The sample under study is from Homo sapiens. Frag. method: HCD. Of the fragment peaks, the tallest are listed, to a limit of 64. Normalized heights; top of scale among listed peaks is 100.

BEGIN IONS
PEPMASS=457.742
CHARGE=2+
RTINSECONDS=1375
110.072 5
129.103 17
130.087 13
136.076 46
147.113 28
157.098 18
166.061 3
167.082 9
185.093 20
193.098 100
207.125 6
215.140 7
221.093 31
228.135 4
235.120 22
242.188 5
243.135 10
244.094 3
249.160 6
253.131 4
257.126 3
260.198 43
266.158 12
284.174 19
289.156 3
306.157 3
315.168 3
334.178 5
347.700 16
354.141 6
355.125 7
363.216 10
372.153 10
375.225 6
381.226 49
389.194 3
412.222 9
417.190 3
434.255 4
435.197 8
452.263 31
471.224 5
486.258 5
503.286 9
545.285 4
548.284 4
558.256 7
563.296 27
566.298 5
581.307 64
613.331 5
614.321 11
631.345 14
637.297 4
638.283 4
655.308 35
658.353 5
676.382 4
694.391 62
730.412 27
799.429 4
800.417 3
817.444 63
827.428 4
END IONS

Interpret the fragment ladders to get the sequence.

In neutral form, the 2+ precursor at m/z 457.742 has a mass of 913.469 Da.

For the y series, read from the C-terminus and start from water plus a proton (19.018):
y1 147.113: +128.095 = K
y2 284.174: +137.061 = H
y3 381.226: +97.052 = P
y4 452.263: +71.037 = A
y5 581.307: +129.044 = a mass that would fit E
y6 694.391: +113.084 = L/I
Subtract the last y ion from the whole peptide (MH+): 220.09 = maybe G + Y; order not shown

For the b series, read from the N-terminus and start from a proton (1.007):
b2 221.093: +220.086 = maybe G + Y; order not shown
b3 334.178: +113.085 = L/I

These singly charged ions give only part of the sequence: <gap 220.086>L<gap 129.044>APHK. Each L may be isoleucine.

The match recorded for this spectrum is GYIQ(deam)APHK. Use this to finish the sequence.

Gap 220.086 -> GY (220.085)
Gap 129.044 -> Q(deam) (129.043)
The whole peptide comes to 913.466 Da, against 913.469 measured.

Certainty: 99%
Assignments: immonium H (110.072) | y1-H2O (129.103) | y1-NH3 (130.087) | immonium Y (136.076) | y1 (147.113) | a2 (193.098) | internal-PH-CO (207.125) | internal-IQ(deam)-CO (215.140) | b2 (221.093) | internal-PH (235.120) | internal-IQ(deam) (243.135) | y2 (284.174) | internal-APH (306.157) | b3 (334.178) | y6++ (347.700) | y3-H2O (363.216) | y3 (381.226) | y4-H2O (434.255) | internal-Q(deam)APH (435.197) | y4 (452.263) | y5 (581.307) | y6 (694.391)